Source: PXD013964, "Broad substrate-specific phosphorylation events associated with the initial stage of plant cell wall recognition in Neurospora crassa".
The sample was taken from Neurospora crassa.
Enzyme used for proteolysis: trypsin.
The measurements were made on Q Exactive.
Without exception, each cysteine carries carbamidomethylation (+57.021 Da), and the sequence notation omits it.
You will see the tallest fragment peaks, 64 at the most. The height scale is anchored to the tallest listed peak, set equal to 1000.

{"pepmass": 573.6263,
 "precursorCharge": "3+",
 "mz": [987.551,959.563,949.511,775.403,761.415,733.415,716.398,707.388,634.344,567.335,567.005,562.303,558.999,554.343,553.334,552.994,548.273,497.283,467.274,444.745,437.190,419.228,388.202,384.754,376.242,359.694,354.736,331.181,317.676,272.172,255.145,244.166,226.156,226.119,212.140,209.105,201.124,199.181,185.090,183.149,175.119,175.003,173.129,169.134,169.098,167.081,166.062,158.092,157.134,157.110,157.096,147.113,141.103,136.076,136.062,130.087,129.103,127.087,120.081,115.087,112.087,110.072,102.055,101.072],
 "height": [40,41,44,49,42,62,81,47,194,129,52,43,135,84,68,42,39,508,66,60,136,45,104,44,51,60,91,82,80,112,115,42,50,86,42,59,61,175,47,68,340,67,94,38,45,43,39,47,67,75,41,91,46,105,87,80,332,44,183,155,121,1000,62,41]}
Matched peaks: 175.119 is y1 +R | 272.172 is y2 +P | 497.283 is y4 +PQ | 634.344 is y5 +H | 317.676 is y5²⁺ | 733.415 is y6 +V | 209.105 is b2 +AH | 437.190 is b7²⁺ | 157.110 is y1-H2O | 158.092 is y1-NH3 | 255.145 is y2-NH3 | 548.273 is b5-H3PO4 | 331.181 is b6-H3PO4²⁺ | 775.403 is b7-H3PO4 | 388.202 is b7-H3PO4²⁺ | 444.745 is b8-H3PO4²⁺ | 987.551 is b9-H3PO4 | 226.119 is int. PQ | 101.072 is immonium Q | 110.072 is immonium H | 112.087 is immonium R-NH3
Top hit: AHRNS[Phospho]LNLVHPQPR (confidence 0.99)
Mods: phosphorylation on S5; Calculated mass: 1717.8526 Da; Intensity explained: 51%; Bonds covered: 7 of 13; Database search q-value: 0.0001; From protein: Dim2-associated protein 1 (dap-1, V5IMT0); Protein positions: 1580-1593; Species: Neurospora crassa; Observed mass: 1717.857 Da; Residues whose order the peaks leave open: A1-H2, R3-N7, P11-Q12